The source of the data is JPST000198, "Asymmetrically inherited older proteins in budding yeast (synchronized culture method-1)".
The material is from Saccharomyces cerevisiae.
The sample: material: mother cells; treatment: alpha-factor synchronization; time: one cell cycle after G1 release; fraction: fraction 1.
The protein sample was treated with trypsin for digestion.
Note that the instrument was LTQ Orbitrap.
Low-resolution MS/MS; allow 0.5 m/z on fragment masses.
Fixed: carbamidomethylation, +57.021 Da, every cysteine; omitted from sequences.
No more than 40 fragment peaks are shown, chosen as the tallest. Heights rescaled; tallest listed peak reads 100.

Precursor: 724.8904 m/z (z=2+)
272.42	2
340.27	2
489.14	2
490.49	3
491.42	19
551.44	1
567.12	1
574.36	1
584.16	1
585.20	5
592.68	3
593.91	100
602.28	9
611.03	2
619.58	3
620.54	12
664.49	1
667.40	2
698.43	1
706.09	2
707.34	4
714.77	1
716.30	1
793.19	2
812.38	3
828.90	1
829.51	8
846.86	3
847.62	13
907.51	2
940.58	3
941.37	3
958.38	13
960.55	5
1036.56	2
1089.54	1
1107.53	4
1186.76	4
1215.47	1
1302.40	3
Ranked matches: {"DFPEINIEPQLK[Label:13C(6)]": "99%"}
Chemical formula: C60[13C]6H103N15O21
Explained intensity: 74%
Bonds covered: 6 of 11
Residues the ladder does not order: P3-E4, N6-I7, P9-K12
Fragment assignments:
- y4, 491.42
- y10 2+, 593.91
- b5, 602.28
- y5, 620.54
- y11 2+, 667.40
- b7-NH3, 812.38
- y7, 847.62
- b8-H2O, 940.58
- b8-NH3, 941.37
- b8, 958.38
- y8, 960.55
- y10, 1186.76